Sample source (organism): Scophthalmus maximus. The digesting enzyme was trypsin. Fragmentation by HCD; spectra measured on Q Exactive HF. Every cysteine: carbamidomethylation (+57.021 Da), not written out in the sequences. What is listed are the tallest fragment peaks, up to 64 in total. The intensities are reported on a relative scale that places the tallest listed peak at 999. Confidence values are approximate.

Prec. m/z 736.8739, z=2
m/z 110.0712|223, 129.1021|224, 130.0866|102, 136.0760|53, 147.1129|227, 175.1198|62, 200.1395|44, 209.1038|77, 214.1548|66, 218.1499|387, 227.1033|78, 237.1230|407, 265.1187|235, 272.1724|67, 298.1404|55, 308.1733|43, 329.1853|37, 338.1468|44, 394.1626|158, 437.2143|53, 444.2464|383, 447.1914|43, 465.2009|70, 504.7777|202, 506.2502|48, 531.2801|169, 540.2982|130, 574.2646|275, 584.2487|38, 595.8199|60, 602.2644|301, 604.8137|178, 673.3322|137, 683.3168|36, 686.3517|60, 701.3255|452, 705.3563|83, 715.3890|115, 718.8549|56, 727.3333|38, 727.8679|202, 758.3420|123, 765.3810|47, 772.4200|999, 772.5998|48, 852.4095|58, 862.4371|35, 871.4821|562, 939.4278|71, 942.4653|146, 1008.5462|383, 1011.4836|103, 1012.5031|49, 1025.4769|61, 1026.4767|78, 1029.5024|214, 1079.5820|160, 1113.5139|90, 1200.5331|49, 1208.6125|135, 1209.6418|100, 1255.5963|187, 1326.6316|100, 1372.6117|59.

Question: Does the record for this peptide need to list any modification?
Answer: None to report.

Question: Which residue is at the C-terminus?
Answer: K = lysine.

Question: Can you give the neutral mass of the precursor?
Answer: 1471.733 Da [(m/z − 1.00728) × 2].

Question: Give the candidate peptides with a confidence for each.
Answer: TYEAHVGIASPEAK
Estimated confidence: almost certain, 99%

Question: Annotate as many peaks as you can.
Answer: {"772.4200": "y8+", "871.4821": "y9+", "701.3255": "b6+", "237.1230": "a2+", "218.1499": "y2+", "444.2464": "y4+", "1008.5462": "y10+", "602.2644": "b5+", "574.2646": "a5+", "265.1187": "b2+", "147.1129": "y1+", "129.1021": "y1-H2O+", "110.0712": "imm H", "1029.5024": "b10+", "727.8679": "precursor-H2O++", "504.7777": "y10++", "1255.5963": "b12+", "604.8137": "y12++", "531.2801": "y5+", "1079.5820": "y11+", "394.1626": "b3+", "942.4653": "b9+", "673.3322": "a6+", "1208.6125": "y12+", "540.2982": "y11++", "758.3420": "b7+", "715.3890": "y7+", "1011.4836": "b10-H2O+", "130.0866": "y1-NH3+", "1326.6316": "b13+", "227.1033": "internal-PE", "209.1038": "internal-AH", "465.2009": "b4+", "686.3517": "y13++", "595.8199": "y12-H2O++", "298.1404": "internal-PEA", "437.2143": "internal-EAHV", "136.0760": "imm Y", "506.2502": "b10-H2O++", "200.1395": "y2-H2O+", "338.1468": "internal-EAH", "447.1914": "b4-H2O+", "308.1733": "internal-AHV", "584.2487": "b5-H2O+", "329.1853": "y3-H2O+", "683.3168": "b6-H2O+"}